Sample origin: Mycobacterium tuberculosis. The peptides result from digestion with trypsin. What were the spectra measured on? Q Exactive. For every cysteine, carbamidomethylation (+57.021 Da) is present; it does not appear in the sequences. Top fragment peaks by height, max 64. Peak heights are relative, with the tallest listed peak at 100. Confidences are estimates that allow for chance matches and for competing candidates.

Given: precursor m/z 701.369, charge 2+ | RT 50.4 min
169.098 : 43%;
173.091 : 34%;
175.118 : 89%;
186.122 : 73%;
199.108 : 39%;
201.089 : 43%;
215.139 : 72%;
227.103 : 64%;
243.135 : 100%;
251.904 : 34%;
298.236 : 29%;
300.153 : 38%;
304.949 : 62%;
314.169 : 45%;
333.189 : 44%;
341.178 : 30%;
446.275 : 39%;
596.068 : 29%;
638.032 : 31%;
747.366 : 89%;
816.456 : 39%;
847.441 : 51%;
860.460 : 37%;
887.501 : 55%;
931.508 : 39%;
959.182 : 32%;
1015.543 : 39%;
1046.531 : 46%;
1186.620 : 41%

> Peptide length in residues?
The peptide has 13 residues.

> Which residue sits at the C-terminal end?
Arginine [R].

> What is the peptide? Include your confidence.
LELDAITNAANTR
Probability: 99%

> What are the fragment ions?
y1 at 175.12 | a2 at 215.14 | b2 at 243.14 | y7 at 747.37 | y8 at 860.46 | y9 at 931.51 | y10 at 1046.53

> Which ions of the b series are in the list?
b2.